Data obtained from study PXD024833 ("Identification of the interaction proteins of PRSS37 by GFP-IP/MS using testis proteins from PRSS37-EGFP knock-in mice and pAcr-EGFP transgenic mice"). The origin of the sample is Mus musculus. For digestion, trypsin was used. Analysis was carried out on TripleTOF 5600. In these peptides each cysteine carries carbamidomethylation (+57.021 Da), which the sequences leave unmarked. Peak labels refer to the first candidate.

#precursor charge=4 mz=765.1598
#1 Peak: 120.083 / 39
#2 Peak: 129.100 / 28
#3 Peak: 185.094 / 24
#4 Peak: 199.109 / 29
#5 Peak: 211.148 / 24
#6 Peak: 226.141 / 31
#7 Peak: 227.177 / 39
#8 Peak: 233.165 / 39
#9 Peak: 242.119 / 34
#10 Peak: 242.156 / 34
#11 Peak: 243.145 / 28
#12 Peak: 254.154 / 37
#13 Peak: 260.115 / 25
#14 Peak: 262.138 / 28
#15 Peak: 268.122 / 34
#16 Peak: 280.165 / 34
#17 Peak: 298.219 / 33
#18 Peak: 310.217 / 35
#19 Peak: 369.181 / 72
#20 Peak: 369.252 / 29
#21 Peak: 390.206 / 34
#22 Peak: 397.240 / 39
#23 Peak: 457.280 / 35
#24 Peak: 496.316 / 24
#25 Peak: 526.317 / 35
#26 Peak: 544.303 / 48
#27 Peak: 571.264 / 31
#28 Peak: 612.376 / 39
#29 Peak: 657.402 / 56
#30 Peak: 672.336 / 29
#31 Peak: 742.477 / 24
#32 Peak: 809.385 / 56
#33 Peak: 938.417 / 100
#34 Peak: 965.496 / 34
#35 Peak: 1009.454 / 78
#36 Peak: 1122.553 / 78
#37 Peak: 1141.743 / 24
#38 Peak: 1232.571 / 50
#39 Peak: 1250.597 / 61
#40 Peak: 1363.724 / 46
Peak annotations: y6 = 672.336, y7 = 809.385, y8 = 938.417, y9 = 1009.454, y10 = 1122.553, y11 = 1250.597, b2 = 185.094, b4 = 397.240, b5 = 544.303, b6 = 657.402, y18-H2O^2+ = 965.496, b3-H2O = 280.165, int PT = 199.109, int IL = 227.177, int PLVF = 457.280, immonium F = 120.083
Top candidate: SPLVFILSPGVDPTSALLQLAEHTGMAHR
How sure: very likely, 90%
Alternatives: none close
Molecular formula: C137H221N37O40S; Precursor mass error: -0.5 ppm; Cleavages seen: 10 of 28; Species: Mus musculus; Neutral mass: 3056.610 Da